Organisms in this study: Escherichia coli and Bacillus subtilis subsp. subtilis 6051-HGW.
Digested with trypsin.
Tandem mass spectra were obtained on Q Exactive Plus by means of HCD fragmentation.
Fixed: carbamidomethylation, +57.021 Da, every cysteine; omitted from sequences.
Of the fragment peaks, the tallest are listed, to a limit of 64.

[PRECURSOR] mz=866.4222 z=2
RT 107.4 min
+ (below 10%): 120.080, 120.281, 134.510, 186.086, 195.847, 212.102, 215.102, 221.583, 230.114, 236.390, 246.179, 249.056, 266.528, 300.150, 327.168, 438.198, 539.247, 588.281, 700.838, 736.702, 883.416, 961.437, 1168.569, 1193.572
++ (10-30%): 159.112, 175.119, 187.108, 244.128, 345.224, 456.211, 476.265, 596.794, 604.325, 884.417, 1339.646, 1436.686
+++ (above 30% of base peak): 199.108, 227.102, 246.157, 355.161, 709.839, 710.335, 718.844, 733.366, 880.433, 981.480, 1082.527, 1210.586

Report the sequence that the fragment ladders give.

The uncharged mass of the precursor at m/z 866.4222 (2+) is 1730.830 Da.

From a start of water plus a proton (19.018), the y ions read from the C-terminal end:
y1 175.119: +156.101 = R
y2 246.157: +71.038 = A
y3 345.224: +99.067 = V
y4 476.265: +131.041 = M
y5 604.325: +128.060 = Q
y6 733.366: +129.041 = E
y7 880.433: +147.067 = F
y8 981.480: +101.047 = T
y9 1082.527: +101.047 = T
y10 1210.586: +128.059 = Q
y12 1436.686: +226.100 = possibly E + P (order not shown)
Whole peptide (MH+) minus the last y ion: 295.15 = residues left unassigned

These singly charged ions give only part of the sequence: [295.15 Da][226.100 Da]QTTFEQMVAR.

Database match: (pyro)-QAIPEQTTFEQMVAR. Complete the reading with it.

295.15: (pyro)-QAI, 295.153 by calculation
226.100: PE, 226.095 by calculation
Whole peptide: calculated 1730.830 Da, measured 1730.830.

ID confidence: secure
Interpreted peaks: 120.080 = F immonium, 175.119 = y1, 199.108 = int. PE-CO, 212.102 = int. QT-H2O, 227.102 = int. PE, 230.114 = int. QT, 246.157 = y2, 345.224 = y3, 355.161 = int. PEQ, 456.211 = int. PEQT, 476.265 = y4, 596.794 = y10-H2O 2+, 604.325 = y5, 709.839 = y12-H2O 2+, 710.335 = y12-NH3 2+, 718.844 = y12 2+, 733.366 = y6, 880.433 = y7, 981.480 = y8, 1082.527 = y9, 1210.586 = y10, 1436.686 = y12